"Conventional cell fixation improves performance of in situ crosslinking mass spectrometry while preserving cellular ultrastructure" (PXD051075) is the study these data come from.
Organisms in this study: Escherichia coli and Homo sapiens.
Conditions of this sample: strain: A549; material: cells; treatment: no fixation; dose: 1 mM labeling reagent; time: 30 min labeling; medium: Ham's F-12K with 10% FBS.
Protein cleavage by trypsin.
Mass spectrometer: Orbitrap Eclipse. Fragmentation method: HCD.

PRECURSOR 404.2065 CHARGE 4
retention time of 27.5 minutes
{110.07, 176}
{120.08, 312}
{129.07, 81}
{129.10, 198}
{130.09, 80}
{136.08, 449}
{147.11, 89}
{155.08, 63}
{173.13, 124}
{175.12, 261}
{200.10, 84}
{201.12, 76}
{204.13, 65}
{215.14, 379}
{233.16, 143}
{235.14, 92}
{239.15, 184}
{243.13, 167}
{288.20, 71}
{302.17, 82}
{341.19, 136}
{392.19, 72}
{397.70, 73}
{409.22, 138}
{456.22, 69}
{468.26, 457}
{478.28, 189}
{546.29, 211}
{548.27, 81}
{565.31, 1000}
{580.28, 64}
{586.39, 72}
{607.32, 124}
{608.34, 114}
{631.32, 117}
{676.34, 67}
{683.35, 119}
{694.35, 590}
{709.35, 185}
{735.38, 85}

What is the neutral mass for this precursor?
Evaluating 4 × (m/z − 1.00728) gives 1612.797 Da.

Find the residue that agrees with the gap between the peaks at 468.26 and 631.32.
A gap of 163.06 fits tyrosine (Y), residue mass 163.06.

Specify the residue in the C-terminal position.
Lysine [K].

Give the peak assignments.
  147.11 y(1) +K
  204.13 y(2) +G
  341.19 y(3) +H
  456.22 y(4) +D
  683.35 y(6) +NL
  468.26 b(4)
  631.32 b(5) +Y
  129.10 y(1)-H2O
  130.09 y(1)-NH3
  397.70 y(7)-NH3^2+
  239.15 b(2)-NH3
  120.08 b(2)-NH3^2+
  110.07 immonium H
  136.08 immonium Y

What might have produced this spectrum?
VRPDYTAQNLDHGK, 0.99

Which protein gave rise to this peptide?
Small ribosomal subunit protein mS34 (MRPS34, P82930, Homo sapiens), residues 100 to 113.